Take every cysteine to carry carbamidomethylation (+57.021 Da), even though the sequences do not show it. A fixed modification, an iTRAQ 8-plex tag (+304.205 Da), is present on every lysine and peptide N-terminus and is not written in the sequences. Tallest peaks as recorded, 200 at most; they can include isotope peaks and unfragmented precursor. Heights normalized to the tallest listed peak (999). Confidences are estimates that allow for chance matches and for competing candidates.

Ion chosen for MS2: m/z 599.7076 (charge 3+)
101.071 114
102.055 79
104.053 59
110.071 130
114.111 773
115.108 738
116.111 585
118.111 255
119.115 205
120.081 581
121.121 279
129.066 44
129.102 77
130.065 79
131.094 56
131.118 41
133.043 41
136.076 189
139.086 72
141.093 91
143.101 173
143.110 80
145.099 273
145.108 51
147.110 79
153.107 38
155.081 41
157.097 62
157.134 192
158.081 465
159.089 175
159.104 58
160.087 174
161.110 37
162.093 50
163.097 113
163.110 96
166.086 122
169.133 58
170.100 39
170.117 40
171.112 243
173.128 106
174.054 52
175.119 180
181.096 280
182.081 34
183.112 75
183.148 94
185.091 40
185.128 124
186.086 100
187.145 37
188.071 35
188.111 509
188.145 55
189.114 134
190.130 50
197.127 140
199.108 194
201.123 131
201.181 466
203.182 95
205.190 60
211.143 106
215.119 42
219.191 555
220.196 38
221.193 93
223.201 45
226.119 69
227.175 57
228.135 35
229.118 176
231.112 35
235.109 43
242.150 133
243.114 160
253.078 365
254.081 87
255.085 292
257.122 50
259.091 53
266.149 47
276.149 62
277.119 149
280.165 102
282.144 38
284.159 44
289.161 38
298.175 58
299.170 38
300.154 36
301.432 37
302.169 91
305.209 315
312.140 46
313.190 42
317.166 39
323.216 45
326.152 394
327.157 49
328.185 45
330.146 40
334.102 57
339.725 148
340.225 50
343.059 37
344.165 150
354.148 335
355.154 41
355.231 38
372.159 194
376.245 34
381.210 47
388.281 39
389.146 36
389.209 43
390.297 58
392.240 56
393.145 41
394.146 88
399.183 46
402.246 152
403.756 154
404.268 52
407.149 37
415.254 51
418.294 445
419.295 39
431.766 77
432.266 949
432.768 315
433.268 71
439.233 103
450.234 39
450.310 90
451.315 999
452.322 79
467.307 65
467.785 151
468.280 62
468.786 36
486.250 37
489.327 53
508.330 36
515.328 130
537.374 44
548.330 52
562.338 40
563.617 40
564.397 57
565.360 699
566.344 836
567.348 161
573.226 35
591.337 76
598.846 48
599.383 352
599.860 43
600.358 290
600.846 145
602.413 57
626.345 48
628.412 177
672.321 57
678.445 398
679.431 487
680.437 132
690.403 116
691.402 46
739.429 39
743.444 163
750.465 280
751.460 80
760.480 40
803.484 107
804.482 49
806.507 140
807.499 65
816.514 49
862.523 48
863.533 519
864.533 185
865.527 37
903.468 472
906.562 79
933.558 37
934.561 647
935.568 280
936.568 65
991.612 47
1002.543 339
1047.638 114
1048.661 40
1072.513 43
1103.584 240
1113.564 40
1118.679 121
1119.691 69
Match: LFLQGALAIDK
Conf.: 99%
Theoretical neutral mass: 1796.1021 Da
Mass error: -0.6 ppm
Explained intensity: 37%
Cleavages seen: 10 of 10
From protein: Vacuolar protein sorting-associated protein 35 (C7M84_002140, A0A423TRP3)
Location: 580-590
Organism: Penaeus vannamei
Measured neutral mass: 1796.101 Da
Order taken from the database: none
Peak assignments:
imm(Q) 101.07
tag reporter 114.11
tag reporter 115.11
tag reporter 116.11
tag reporter 118.11
tag reporter 119.12
tag reporter 121.12
internal GAL 242.15
internal QGA 257.12
internal LQG 299.17
internal AID 300.15
whole tag 305.21
a(1) 390.30
b(1) 418.29
b(1) M+1 419.30
y(1) 451.32
y(1) M+1 452.32
y(6)^2 467.79
a(2) 537.37
y(2)-H2O 548.33
b(2) 565.36
y(2) 566.34
y(2) M+1 567.35
b(3) 678.45
y(3) 679.43
y(3) M+1 680.44
y(10)^2 690.40
y(4) 750.47
b(4) 806.51
b(5) 863.53
b(5) M+1 864.53
a(6) 906.56
b(6) 934.56
b(6) M+1 935.57
b(6) M+2 936.57
y(7) 991.61
b(7) 1047.64
b(8) 1118.68
b(8) M+1 1119.69

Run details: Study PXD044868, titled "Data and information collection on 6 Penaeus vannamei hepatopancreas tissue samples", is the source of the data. The sample analysed here came from Penaeus vannamei. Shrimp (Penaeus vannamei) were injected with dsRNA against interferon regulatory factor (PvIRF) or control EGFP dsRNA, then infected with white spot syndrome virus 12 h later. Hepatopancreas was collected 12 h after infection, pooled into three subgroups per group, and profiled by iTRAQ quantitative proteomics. Conditions of this sample: material: hepatopancreas; treatment: white spot syndrome virus infection; time: 12 h post infection. The protease here was trypsin. Acquisition instrument: Q Exactive HF.